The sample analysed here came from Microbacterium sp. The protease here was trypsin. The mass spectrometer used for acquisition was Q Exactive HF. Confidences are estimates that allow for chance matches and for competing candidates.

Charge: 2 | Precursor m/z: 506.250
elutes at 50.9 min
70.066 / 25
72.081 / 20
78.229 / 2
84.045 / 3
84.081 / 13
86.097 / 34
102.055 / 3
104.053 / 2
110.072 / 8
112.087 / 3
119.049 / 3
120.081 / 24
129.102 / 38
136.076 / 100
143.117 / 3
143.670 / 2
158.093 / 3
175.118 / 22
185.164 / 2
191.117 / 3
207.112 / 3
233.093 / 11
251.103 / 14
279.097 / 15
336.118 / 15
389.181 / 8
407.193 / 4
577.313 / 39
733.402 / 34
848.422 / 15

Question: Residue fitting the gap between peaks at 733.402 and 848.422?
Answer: A difference of 115.020 is observed; it matches aspartate (D), residue mass 115.027.

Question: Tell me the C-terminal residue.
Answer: Arginine, written R.

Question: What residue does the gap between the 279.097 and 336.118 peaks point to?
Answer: For a gap of 57.021, the match is glycine (G), with residue mass 57.021.

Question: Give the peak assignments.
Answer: 72.08 imm. V, 86.10 imm. L/I, 104.05 imm. M, 112.09 imm. R-NH3, 136.08 imm. Y, 158.09 y1-NH3, 175.12 y1, 251.10 a2, 279.10 b2, 336.12 b3, 577.31 y5, 733.40 y7, 848.42 y8

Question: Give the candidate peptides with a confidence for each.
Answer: YDGVASLMR (99%)

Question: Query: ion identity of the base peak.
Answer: m/z 136.076 corresponds to imm. Y, i.e. the immonium ion of tyrosine.

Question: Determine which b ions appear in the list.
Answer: b2 and b3.

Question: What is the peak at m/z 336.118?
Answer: At m/z 336.118 the ion is b3, which denotes the first 3 residues (YDG), charge 1+.

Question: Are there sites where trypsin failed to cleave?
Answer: Missed sites: 0.